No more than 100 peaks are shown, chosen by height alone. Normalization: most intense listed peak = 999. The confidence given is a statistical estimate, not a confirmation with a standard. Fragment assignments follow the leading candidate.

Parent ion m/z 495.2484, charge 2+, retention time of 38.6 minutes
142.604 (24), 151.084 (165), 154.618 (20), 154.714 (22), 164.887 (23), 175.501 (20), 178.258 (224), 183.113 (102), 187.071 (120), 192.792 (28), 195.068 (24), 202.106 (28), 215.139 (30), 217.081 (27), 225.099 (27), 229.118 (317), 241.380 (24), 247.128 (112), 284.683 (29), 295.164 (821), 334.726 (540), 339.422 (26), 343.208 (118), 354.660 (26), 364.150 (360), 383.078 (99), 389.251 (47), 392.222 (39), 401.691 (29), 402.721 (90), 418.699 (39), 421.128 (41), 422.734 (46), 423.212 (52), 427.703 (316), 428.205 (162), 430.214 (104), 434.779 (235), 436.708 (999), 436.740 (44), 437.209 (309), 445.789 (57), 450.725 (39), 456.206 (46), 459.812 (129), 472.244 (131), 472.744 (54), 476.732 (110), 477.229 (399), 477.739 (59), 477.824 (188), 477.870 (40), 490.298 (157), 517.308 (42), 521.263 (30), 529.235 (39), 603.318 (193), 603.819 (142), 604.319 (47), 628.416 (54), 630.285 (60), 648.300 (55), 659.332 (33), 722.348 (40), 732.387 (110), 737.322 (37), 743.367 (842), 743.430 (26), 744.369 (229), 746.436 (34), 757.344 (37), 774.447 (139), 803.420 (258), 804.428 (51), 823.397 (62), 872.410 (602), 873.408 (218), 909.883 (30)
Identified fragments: 247.13: y2 +EV; 732.39: y6; 803.42: y7 +A; 187.07: b2 +GE; 529.24: b5 +ADR; 630.29: b6 +T; 743.37: b7 +L; 872.41: b8 +E; 436.71: b8^2+; 229.12: y2-H2O; 427.70: b8-H2O^2+; 428.21: b8-H2O^2+ isotope; 437.21: b8^2+ isotope; 744.37: b7 isotope; 804.43: y7 isotope; 873.41: b8 isotope
Best hit: GEADRTLEV
Chance of being right: 0.99
Lower-ranked matches: n/a
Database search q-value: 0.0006 | Source protein: Transcription factor NF-E2 45 kDa subunit (NFE2, Q16621) | Organism: Homo sapiens | Order not shown by the fragments: G1-E2, D4-R5

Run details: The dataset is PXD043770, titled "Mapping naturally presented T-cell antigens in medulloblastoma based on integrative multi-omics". This one is from Homo sapiens. Which protease was used? None; the peptides were measured undigested. These are CID spectra acquired on Orbitrap Fusion Lumos.